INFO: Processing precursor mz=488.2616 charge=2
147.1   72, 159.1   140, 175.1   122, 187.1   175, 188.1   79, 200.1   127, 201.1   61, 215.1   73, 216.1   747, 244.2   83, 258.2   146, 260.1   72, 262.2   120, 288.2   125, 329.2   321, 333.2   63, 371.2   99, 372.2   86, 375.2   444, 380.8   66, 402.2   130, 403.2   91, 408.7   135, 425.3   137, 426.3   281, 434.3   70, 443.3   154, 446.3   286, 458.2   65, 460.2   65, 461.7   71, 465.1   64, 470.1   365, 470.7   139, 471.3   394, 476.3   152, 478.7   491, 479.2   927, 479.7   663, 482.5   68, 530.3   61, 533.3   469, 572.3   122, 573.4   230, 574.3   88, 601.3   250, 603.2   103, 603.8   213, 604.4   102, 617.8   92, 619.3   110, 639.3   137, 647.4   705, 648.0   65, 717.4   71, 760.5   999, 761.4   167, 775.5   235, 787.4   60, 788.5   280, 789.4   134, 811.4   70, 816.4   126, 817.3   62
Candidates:
* TNLNSASLR [99%]
Theoretical neutral mass: 974.5145 Da
Share of listed intensity explained: 50%
Bond coverage: 7 of 8
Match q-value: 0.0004
Taxon: Prymnesium parvum
Peaks accounted for: 175.1 y1, 288.2 y2, 375.2 y3, 446.3 y4, 533.3 y5, 647.4 y6, 760.5 y7, 380.8 y7++, 216.1 b2, 329.2 b3, 443.3 b4, 530.3 b5, 601.3 b6, 425.3 b4-H2O, 426.3 b4-NH3, 573.4 a6, 479.2 precursor-H2O++, 761.4 y7 iso1

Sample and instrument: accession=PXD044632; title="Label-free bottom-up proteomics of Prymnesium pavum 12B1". Derived from Prymnesium parvum. Recorded for this sample: strain: 12B1; material: lyophilized cell pellet; extract: tryptic peptides (urea/SDS lysate). The digestion used trypsin. Precursors were fragmented using CID; instrument: Orbitrap Fusion. The fragment scans are low resolution (about ±0.5 m/z).